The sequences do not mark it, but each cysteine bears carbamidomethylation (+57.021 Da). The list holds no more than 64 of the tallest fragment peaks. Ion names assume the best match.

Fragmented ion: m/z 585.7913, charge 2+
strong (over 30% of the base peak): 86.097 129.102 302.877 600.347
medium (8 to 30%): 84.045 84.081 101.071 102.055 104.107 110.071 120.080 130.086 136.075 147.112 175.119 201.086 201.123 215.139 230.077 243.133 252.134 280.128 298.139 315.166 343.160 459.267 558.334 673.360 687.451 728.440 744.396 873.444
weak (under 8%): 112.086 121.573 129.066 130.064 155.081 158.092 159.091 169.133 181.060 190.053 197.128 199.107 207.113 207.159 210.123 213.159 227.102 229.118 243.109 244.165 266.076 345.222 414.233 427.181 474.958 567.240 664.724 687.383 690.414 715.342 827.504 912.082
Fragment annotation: 84.045 [a1]; 86.097 [Imm-L/I]; 101.071 [Imm-Q]; 102.055 [Imm-E]; 112.086 [Imm-R-NH3]; 158.092 [y1-NH3]; 175.119 [y1]; 181.060 [b2-H2O]; 280.128 [b3-H2O]; 298.139 [b3]; 343.160 [int DIN]; 345.222 [y3]; 427.181 [b4]; 459.267 [y4]; 687.383 [y6]; 744.396 [y7]; 873.444 [y8]
Best candidate: (-17.03)-QSVEGDINGLR
Reliability: 99%
Could also be: none found
Modifications: cyclisation to pyroglutamate on the N-terminus
Calculated monoisotopic mass: 1169.5677 Da
Share of listed intensity explained: 35%
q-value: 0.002
Observed mass: 1169.568 Da

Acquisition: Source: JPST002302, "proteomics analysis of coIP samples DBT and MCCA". This one is from Mus musculus. Heart lysates in RIPA buffer immunoprecipitated with anti-DBT, anti-MCCA or IgG on protein G beads; tryptic peptides analysed label-free by nanoLC C18 on Q Exactive HF, positive ESI, data-dependent acquisition. The proteins were cleaved with trypsin. The experiment used HCD for fragmentation.